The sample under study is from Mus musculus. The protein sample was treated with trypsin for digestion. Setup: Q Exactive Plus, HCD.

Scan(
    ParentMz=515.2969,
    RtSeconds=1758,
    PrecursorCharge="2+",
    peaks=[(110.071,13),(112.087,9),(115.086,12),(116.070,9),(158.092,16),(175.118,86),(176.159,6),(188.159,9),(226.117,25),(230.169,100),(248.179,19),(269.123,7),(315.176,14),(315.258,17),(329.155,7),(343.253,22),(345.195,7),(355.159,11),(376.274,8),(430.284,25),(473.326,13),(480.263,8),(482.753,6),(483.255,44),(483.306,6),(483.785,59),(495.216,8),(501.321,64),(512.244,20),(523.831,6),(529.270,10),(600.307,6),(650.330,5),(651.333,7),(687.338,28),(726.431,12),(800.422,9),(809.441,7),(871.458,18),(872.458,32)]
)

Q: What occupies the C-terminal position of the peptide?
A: Arginine, i.e. R.

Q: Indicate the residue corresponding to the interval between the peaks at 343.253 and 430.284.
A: They sit 87.031 apart, and that matches serine (S) (residue mass 87.032).

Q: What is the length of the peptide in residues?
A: 7 amino acid residues.

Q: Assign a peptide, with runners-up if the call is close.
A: [TMT6plex]-ISAPQER, near certain

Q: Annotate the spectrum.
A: whole tag = 230.169; y1 = 175.118; b3 = 501.321; y6 = 687.338; int PQ = 226.117; b2 = 430.284; b1 = 343.253; y4-17 = 512.244; a1 = 315.258; y1-17 = 158.092; a3 = 473.326; b5 = 726.431; int PQE = 355.159; y4 = 529.270; imm(R-17) = 112.087; y5 = 600.307; b3-18 = 483.306

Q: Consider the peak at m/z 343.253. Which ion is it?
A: m/z 343.253 is labelled b1, which refers to the first residue (I), charge 1+.

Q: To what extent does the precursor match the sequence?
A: The expected m/z is 515.2982, making the error -2.4 ppm.

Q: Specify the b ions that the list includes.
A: b1, b2, b3 and b5.